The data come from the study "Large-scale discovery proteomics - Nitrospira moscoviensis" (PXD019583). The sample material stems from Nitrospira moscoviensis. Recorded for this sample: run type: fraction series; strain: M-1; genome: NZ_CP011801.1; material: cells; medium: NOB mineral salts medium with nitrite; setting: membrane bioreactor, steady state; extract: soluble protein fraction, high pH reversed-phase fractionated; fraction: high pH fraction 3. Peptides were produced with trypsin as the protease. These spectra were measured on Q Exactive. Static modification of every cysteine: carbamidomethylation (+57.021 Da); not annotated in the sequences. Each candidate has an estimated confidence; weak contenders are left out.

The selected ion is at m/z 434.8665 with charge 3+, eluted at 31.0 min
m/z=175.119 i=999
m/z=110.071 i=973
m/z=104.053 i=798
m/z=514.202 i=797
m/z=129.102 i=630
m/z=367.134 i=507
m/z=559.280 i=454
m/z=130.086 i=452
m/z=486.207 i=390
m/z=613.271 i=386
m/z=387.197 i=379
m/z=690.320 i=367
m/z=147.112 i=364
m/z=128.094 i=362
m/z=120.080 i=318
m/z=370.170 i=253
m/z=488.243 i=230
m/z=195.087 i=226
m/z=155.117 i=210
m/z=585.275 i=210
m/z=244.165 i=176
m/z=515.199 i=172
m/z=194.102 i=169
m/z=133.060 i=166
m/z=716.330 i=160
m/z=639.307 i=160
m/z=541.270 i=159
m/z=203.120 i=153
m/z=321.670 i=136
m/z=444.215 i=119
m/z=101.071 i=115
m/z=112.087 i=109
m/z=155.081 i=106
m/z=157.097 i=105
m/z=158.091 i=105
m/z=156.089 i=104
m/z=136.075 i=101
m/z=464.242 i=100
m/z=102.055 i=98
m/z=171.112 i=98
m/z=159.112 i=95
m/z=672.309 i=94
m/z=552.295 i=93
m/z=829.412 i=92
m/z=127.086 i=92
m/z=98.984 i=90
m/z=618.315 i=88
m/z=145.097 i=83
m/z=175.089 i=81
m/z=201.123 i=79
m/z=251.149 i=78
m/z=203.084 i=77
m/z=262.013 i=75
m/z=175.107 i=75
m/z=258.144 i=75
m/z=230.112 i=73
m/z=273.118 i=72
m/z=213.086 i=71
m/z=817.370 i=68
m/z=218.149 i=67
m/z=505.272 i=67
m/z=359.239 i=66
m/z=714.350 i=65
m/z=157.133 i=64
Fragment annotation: [(175.119, "y1"), (387.197, "y3"), (194.102, "y3^2"), (488.243, "y4"), (559.280, "y5"), (690.320, "y6"), (195.087, "b2"), (367.134, "b4"), (514.202, "b5"), (613.271, "b6"), (158.091, "y1-NH3"), (273.118, "y2-NH3"), (370.170, "y3-NH3"), (541.270, "y5-H2O"), (672.309, "y6-H2O"), (486.207, "a5"), (585.275, "a6"), (175.089, "MA-CO internal"), (203.084, "MA internal"), (213.086, "PD internal"), (104.053, "imm M"), (110.071, "imm H"), (112.087, "imm R-NH3"), (120.080, "imm F")]
Matches: {"HGGDFVMATPDR": "99%"}
Mods: none
Mass error: -3.5 ppm
Intensity explained: 60%
Backbone bonds with an ion: 8 of 11
Protein: DNA-directed RNA polymerase subunit beta (rpoB, A0A0K2GAJ6)
Protein's organism: Nitrospira moscoviensis